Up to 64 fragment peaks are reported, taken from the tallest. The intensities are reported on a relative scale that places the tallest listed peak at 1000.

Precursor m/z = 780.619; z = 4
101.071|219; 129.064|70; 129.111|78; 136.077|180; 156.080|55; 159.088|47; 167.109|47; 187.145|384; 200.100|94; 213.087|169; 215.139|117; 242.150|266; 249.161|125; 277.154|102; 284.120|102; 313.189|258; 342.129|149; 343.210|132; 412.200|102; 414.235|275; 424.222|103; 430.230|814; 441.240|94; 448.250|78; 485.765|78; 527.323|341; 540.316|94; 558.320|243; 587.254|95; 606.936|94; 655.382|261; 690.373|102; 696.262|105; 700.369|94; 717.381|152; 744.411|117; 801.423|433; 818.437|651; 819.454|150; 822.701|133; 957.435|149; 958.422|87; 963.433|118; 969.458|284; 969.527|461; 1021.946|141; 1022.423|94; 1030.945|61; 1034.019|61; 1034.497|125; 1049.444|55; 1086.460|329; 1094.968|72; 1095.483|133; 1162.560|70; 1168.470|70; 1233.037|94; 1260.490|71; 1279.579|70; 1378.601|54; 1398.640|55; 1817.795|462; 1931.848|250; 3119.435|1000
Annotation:
p: 3119.44
y4: 430.23
b7: 818.44
y14: 1817.80
y9: 969.53
y7: 801.42
a2: 187.15
b5: 527.32
y17-NH3(2+): 1086.46
b4: 414.24
LQ internal: 242.15
b6: 655.38
LQA internal: 313.19
y15: 1931.85
y5: 558.32
imm Q: 101.07
imm Y: 136.08
PD internal: 213.09
b7 isotope: 819.45
PDE internal: 342.13
y15-H2O(2+): 957.44
y16-H2O(2+): 1021.95
y17(2+) isotope: 1095.48
YI-CO internal: 249.16
b2: 215.14
y6: 744.41
YI internal: 277.15
PAGW internal: 412.20
QA internal: 200.10
QALQ internal: 441.24
y5-H2O: 540.32
y16-NH3(2+): 1022.42
y19(2+): 1233.04
y17(2+): 1094.97
AG internal: 129.06
y16(2+): 1030.95
First choice: TLQALQYIQENPDEVC(gsh)PAGWKPGEK
Assignment confidence: 0.85
Other possibilities: other (confidence 0.15)
Modified residues: glutathionylation on C16 | Chemical formula: C135H207N35O46S2 | Calculated monoisotopic mass: 3118.4376 Da | Bonds covered: 14 of 24 | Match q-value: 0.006 | Protein: 2-Cys peroxiredoxin BAS1, chloroplastic (BAS1, Q96291) | Precursor neutral mass: 3118.447 Da | Order not shown by the fragments: T1-L2, Q3-A4, P12-C16, P17-A18, P22-K25

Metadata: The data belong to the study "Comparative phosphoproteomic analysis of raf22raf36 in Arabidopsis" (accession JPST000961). The sample comes from Arabidopsis thaliana. The study examines how the Raf-like kinases Raf36 and Raf22, which act downstream of SnRK2 kinases, shape abscisic acid (ABA) signalling in Arabidopsis. Phosphoproteomes of wild-type and raf22raf36-1 double mutant plants were compared to find proteins phosphorylated downstream of these kinases. Proteins were digested with trypsin. Acquisition was done on TripleTOF 5600.